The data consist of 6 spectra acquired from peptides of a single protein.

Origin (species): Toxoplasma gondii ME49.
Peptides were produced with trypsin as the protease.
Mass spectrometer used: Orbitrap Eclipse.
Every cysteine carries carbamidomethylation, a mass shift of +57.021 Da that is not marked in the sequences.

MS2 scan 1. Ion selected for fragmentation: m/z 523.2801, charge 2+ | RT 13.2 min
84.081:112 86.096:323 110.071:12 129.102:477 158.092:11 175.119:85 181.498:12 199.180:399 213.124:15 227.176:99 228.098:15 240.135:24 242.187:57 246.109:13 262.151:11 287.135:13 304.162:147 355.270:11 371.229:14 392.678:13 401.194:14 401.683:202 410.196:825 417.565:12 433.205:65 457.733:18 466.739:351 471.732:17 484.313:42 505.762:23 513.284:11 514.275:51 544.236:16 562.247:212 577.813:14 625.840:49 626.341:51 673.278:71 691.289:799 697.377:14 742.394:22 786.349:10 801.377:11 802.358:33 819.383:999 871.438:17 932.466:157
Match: LLKEEEER
Match confidence: secure, 99%
Other possibilities: none found
Identified fragments:
84.081 112 imm. K-NH3
86.096 323 imm. L/I
110.071 12 none
129.102 477 none
158.092 11 y1-NH3+
175.119 85 y1+
181.498 12 none
199.180 399 a2+
213.124 15 none
227.176 99 b2+
228.098 15 none
240.135 24 none
242.187 57 internal-LK
246.109 13 none
262.151 11 none
287.135 13 y2-NH3+
304.162 147 y2+
355.270 11 b3+
371.229 14 internal-LKE
392.678 13 none
401.194 14 y6-H2O++
401.683 202 y6-NH3++
410.196 825 y6++
417.565 12 none
433.205 65 y3+
457.733 18 y7-H2O++
466.739 351 y7++
471.732 17 none
484.313 42 b4+
505.762 23 none
513.284 11 none
514.275 51 p-H2O++
544.236 16 y4-H2O+
562.247 212 y4+
577.813 14 none
625.840 49 none
626.341 51 none
673.278 71 y5-H2O+
691.289 799 y5+
697.377 14 none
742.394 22 b6+
786.349 10 none
801.377 11 y6-H2O+
802.358 33 y6-NH3+
819.383 999 y6+
871.438 17 b7+
932.466 157 y7+

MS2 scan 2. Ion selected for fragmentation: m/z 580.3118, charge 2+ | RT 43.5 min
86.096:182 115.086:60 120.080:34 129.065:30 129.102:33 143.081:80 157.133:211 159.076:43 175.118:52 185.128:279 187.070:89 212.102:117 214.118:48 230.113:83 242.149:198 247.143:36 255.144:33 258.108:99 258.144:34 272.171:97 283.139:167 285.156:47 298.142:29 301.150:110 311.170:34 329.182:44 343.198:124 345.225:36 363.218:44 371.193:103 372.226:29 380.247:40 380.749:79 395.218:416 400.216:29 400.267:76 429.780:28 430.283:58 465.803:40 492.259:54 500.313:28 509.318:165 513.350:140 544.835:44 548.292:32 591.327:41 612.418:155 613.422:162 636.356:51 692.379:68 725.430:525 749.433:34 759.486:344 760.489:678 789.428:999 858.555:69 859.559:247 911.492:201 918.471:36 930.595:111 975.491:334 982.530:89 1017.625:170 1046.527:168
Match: IAGEPTVM(+15.99)IGR
Match confidence: secure, 99%
Other possibilities: none found
Identified fragments:
86.096 182 imm. L/I
115.086 60 none
120.080 34 none
129.065 30 none
129.102 33 none
143.081 80 none
157.133 211 a2+
159.076 43 none
175.118 52 y1+
185.128 279 b2+
187.070 89 none
212.102 117 none
214.118 48 none
230.113 83 none
242.149 198 b3+
247.143 36 none
255.144 33 none
258.108 99 internal-AGE
258.144 34 none
272.171 97 none
283.139 167 none
285.156 47 none
298.142 29 none
301.150 110 none
311.170 34 none
329.182 44 none
343.198 124 a4+
345.225 36 y3+
363.218 44 y7-CH4SO++
371.193 103 b4+
372.226 29 none
380.247 40 none
380.749 79 none
395.218 416 y7++
400.216 29 none
400.267 76 none
429.780 28 none
430.283 58 none
465.803 40 none
492.259 54 y4+
500.313 28 none
509.318 165 none
513.350 140 none
544.835 44 none
548.292 32 none
591.327 41 y5+
612.418 155 none
613.422 162 none
636.356 51 none
692.379 68 y6+
725.430 525 y7-CH4SO+
749.433 34 none
759.486 344 none
760.489 678 none
789.428 999 y7+
858.555 69 none
859.559 247 none
911.492 201 y9-CH4SO+
918.471 36 y8+
930.595 111 none
975.491 334 y9+
982.530 89 y10-CH4SO+
1017.625 170 none
1046.527 168 y10+
Probable second peptide in the scan: AASAVFVLKPR/2 at m/z 579.85, with 143.081 -> b2+ | 230.113 -> b3+ | 272.171 -> y2+ | 301.150 -> b4+ | 400.216 -> b5+ | 400.267 -> y3+ | 513.350 -> y4+ | 612.418 -> y5+ | 759.486 -> y6+ | 858.555 -> y7+

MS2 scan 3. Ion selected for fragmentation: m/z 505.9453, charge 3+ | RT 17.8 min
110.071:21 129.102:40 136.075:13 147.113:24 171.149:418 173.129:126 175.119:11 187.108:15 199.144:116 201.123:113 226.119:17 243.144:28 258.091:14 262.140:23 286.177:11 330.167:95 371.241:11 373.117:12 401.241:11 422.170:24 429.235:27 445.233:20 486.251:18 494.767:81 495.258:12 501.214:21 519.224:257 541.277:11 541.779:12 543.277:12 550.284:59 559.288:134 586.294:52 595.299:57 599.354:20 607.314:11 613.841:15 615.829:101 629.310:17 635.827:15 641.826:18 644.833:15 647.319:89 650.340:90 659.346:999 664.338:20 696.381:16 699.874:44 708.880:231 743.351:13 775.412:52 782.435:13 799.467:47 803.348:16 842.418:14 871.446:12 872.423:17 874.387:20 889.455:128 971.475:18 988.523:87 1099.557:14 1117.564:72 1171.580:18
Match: VVSLEVNKKPCDK
Match confidence: secure, 99%
Other possibilities: none found
Identified fragments:
110.071 21 none
129.102 40 y1-H2O+
136.075 13 none
147.113 24 y1+
171.149 418 a2+
173.129 126 internal-SL-CO
175.119 11 none
187.108 15 internal-VS
199.144 116 b2+
201.123 113 internal-SL
226.119 17 none
243.144 28 internal-NK
258.091 14 internal-PC
262.140 23 y2+
286.177 11 b3+
330.167 95 internal-SLE
371.241 11 internal-NKK
373.117 12 internal-PCD
401.241 11 none
422.170 24 y3+
429.235 27 internal-VSLE
445.233 20 y7++
486.251 18 y8-NH3++
494.767 81 y8++
495.258 12 none
501.214 21 y4-H2O+
519.224 257 y4+
541.277 11 none
541.779 12 none
543.277 12 none
550.284 59 y9-H2O++
559.288 134 y9++
586.294 52 none
595.299 57 none
599.354 20 none
607.314 11 y10-NH3++
613.841 15 none
615.829 101 y10++
629.310 17 y5-H2O+
635.827 15 none
641.826 18 none
644.833 15 none
647.319 89 y5+
650.340 90 y11-H2O++
659.346 999 y11++
664.338 20 none
696.381 16 none
699.874 44 y12-H2O++
708.880 231 y12++
743.351 13 none
775.412 52 y6+
782.435 13 none
799.467 47 none
803.348 16 none
842.418 14 none
871.446 12 y7-H2O+
872.423 17 y7-NH3+
874.387 20 none
889.455 128 y7+
971.475 18 none
988.523 87 y8+
1099.557 14 y9-H2O+
1117.564 72 y9+
1171.580 18 none

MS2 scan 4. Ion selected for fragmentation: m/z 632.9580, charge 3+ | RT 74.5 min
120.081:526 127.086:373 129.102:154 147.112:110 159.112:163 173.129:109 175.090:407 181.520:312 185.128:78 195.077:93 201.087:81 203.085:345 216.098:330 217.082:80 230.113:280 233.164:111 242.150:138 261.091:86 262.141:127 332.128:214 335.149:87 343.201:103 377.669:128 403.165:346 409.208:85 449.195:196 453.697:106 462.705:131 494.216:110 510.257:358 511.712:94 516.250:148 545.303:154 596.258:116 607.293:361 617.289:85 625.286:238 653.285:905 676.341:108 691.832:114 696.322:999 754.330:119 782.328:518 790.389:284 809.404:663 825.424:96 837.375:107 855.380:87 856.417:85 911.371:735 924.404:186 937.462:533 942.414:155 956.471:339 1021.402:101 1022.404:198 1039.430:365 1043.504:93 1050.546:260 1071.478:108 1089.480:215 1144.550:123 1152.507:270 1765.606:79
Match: AMEAITQLQEEGFNCR
Match confidence: secure, 99%
Other possibilities: none found
Identified fragments:
120.081 526 imm. F
127.086 373 none
129.102 154 none
147.112 110 none
159.112 163 none
173.129 109 none
175.090 407 a2+
181.520 312 none
185.128 78 none
195.077 93 none
201.087 81 none
203.085 345 b2+
216.098 330 none
217.082 80 none
230.113 280 none
233.164 111 none
242.150 138 none
261.091 86 none
262.141 127 none
332.128 214 b3+
335.149 87 y2+
343.201 103 internal-ITQ
377.669 128 none
403.165 346 b4+
409.208 85 none
449.195 196 y3+
453.697 106 none
462.705 131 none
494.216 110 none
510.257 358 none
511.712 94 y8-NH3++
516.250 148 b5+
545.303 154 none
596.258 116 y4+
607.293 361 none
617.289 85 b6+
625.286 238 none
653.285 905 y5+
676.341 108 none
691.832 114 none
696.322 999 none
754.330 119 none
782.328 518 y6+
790.389 284 none
809.404 663 none
825.424 96 none
837.375 107 none
855.380 87 none
856.417 85 none
911.371 735 y7+
924.404 186 none
937.462 533 none
942.414 155 none
956.471 339 none
1021.402 101 none
1022.404 198 y8-NH3+
1039.430 365 y8+
1043.504 93 none
1050.546 260 none
1071.478 108 none
1089.480 215 none
1144.550 123 none
1152.507 270 y9+
1765.606 79 none
Probable second peptide in the scan: KSM(+15.99)MIM(+15.99)TSFIADTFDK/3 at m/z 633.30, with 147.112 -> y1+ | 262.141 -> y2+ | 409.208 -> y3+ | 510.257 -> y4+ | 607.293 -> b5+ | 625.286 -> y5+ | 696.322 -> y6+ | 754.330 -> b6+ | 809.404 -> y7+ | 855.380 -> b7+ | 942.414 -> b8+ | 956.471 -> y8+ | 1043.504 -> y9+ | 1089.480 -> b9+ | 1144.550 -> y10+

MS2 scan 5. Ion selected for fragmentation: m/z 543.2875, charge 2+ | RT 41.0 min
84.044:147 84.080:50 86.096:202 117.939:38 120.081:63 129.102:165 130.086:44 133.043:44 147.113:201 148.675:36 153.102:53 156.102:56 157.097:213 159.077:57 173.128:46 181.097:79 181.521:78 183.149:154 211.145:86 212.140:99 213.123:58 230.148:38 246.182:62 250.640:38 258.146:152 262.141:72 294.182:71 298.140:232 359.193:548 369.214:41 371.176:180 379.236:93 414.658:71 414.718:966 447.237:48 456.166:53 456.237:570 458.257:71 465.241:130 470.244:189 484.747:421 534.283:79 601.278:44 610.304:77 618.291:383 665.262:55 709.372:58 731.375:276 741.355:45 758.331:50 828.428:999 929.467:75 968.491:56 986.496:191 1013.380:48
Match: VGTPLCVPDK
Match confidence: secure, 99%
Other possibilities: none found
Identified fragments:
84.044 147 none
84.080 50 imm. K-NH3
86.096 202 imm. L/I
117.939 38 none
120.081 63 none
129.102 165 a2+
130.086 44 y1-NH3+
133.043 44 imm. C(cam)
147.113 201 y1+
148.675 36 none
153.102 53 none
156.102 56 none
157.097 213 b2+
159.077 57 internal-GT
173.128 46 none
181.097 79 none
181.521 78 none
183.149 154 internal-PL-CO
211.145 86 internal-PL
212.140 99 none
213.123 58 none
230.148 38 a3+
246.182 62 none
250.640 38 none
258.146 152 b3+
262.141 72 y2+
294.182 71 none
298.140 232 none
359.193 548 y3+
369.214 41 internal-GTPL
371.176 180 internal-PLC
379.236 93 none
414.658 71 none
414.718 966 y7++
447.237 48 none
456.166 53 none
456.237 570 y8-H2O++
458.257 71 y4+
465.241 130 y8++
470.244 189 internal-PLCV
484.747 421 y9-H2O++
534.283 79 p-H2O++
601.278 44 none
610.304 77 b6-H2O+
618.291 383 y5+
665.262 55 none
709.372 58 b7-H2O+
731.375 276 y6+
741.355 45 none
758.331 50 none
828.428 999 y7+
929.467 75 y8+
968.491 56 y9-H2O+
986.496 191 y9+
1013.380 48 none

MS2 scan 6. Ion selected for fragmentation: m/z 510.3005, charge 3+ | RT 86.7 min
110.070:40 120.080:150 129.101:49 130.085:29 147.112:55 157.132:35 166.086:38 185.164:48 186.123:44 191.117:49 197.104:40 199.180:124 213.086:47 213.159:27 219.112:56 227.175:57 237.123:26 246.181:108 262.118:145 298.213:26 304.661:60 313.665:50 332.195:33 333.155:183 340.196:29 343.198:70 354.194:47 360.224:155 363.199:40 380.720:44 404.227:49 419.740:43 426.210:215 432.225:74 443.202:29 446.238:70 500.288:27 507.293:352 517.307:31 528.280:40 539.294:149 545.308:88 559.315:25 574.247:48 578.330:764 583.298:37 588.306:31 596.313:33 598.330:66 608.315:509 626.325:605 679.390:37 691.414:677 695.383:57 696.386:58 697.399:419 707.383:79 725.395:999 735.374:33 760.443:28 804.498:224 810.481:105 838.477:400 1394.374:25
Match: GRPDLSVILAFNVK
Match confidence: secure, 99%
Other possibilities: none found
Identified fragments:
110.070 40 none
120.080 150 imm. F
129.101 49 y1-H2O+
130.085 29 y1-NH3+
147.112 55 y1+
157.132 35 none
166.086 38 none
185.164 48 internal-VI-CO
186.123 44 none
191.117 49 internal-AF-CO
197.104 40 b2-NH3+
199.180 124 internal-IL-CO
213.086 47 internal-PD
213.159 27 internal-VI
219.112 56 internal-AF
227.175 57 internal-IL
237.123 26 none
246.181 108 y2+
262.118 145 internal-FN
298.213 26 internal-ILA
304.661 60 b6-H2O++
313.665 50 b6++
332.195 33 internal-LAF
333.155 183 internal-AFN
340.196 29 none
343.198 70 y3-NH3+
354.194 47 b7-H2O++
360.224 155 y3+
363.199 40 b7++
380.720 44 none
404.227 49 none
419.740 43 b8++
426.210 215 b4+
432.225 74 internal-AFNV
443.202 29 none
446.238 70 internal-LAFN
500.288 27 none
507.293 352 y4+
517.307 31 none
528.280 40 none
539.294 149 b5+
545.308 88 none
559.315 25 none
574.247 48 none
578.330 764 y5+
583.298 37 none
588.306 31 none
596.313 33 none
598.330 66 a6+
608.315 509 b6-H2O+
626.325 605 b6+
679.390 37 none
691.414 677 y6+
695.383 57 none
696.386 58 none
697.399 419 a7+
707.383 79 b7-H2O+
725.395 999 b7+
735.374 33 none
760.443 28 none
804.498 224 y7+
810.481 105 a8+
838.477 400 b8+
1394.374 25 none

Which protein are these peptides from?
Eukaryotic translation initiation factor 5B (TGME49_214270, S8GDQ5).

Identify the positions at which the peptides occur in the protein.
LLKEEEER (328-335), AMEAITQLQEEGFNCR (707-722), GRPDLSVILAFNVK (954-967), VGTPLCVPDK (1048-1057), VVSLEVNKKPCDK (1065-1077), IAGEPTVMIGR (1088-1098).

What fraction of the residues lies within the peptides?
The coverage comes to 72 of 1144 residues, or 6%.